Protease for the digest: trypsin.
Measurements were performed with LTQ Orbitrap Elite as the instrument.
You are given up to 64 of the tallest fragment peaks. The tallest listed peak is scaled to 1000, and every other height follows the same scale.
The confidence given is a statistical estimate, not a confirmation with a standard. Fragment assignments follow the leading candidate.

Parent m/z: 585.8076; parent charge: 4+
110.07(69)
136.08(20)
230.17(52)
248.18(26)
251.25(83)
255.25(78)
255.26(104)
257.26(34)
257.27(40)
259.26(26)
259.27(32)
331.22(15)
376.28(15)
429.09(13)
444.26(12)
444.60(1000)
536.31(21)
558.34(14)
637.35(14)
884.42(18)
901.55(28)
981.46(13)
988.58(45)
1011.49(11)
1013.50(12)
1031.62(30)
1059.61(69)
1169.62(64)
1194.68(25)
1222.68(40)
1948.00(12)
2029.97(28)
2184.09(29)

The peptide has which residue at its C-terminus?
The residue is lysine (K).

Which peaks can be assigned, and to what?
y1 +K[+229.1629]	376.28
y2 +C[+57.0215]	536.31
y3 +T	637.35
y5 +SC[+57.0215]	884.42
y6 +P	981.46
b4	901.55
b5 +S	988.58
b6 +A	1059.61
b7 +Y	1222.68
a6	1031.62
a7	1194.68
immonium H	110.07
immonium Y	136.08
cleaved tag	230.17

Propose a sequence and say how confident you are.
[+229.1629]-QK[+229.1629]ADSAYHPSC[+57.0215]TC[+57.0215]K[+229.1629] [very strong, 99%]

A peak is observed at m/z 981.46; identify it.
m/z 981.46 is due to y6, that is, the last 6 residues (PSCTCK), charge 1+.

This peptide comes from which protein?
Choline dehydrogenase (A0A3Q2FCK5), residues 515 to 528; the same sequence is also encoded elsewhere (other genes: 1).

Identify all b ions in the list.
b4, b5, b6 and b7.